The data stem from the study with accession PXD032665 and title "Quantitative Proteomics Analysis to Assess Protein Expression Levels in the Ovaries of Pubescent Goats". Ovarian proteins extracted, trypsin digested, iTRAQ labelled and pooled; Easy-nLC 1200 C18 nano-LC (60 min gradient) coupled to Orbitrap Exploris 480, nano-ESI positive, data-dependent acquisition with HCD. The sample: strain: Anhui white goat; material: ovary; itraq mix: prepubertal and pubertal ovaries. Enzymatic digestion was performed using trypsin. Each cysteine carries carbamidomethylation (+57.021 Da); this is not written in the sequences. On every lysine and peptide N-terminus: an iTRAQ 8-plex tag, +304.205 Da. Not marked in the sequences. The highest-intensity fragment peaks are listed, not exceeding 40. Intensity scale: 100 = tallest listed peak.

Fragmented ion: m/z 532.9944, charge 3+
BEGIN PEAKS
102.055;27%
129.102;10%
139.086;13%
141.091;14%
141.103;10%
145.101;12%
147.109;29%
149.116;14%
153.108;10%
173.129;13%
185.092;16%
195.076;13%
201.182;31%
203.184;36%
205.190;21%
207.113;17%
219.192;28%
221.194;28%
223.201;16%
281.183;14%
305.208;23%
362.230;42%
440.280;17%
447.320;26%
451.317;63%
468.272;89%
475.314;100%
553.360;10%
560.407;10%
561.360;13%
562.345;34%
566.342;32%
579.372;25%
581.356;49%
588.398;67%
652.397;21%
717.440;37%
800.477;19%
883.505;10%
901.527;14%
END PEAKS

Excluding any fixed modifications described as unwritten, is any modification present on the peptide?
No, none to report.

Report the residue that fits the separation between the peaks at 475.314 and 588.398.
With a residue mass of 113.084, leucine or isoleucine (L/I) matches the gap of 113.084.

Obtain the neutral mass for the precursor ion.
1595.961 Da, i.e. (m/z − 1.00728) × 3.

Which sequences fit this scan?
GLLETTVQK, very high, 99%

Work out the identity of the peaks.
451.317 y1, 579.372 y2, 362.230 b1, 475.314 b2, 588.398 b3, 717.440 b4, 561.360 y2-H2O, 562.345 y2-NH3, 800.477 b5-H2O, 901.527 b6-H2O, 447.320 a2, 560.407 a3, 102.055 imm E, 305.208 tag ion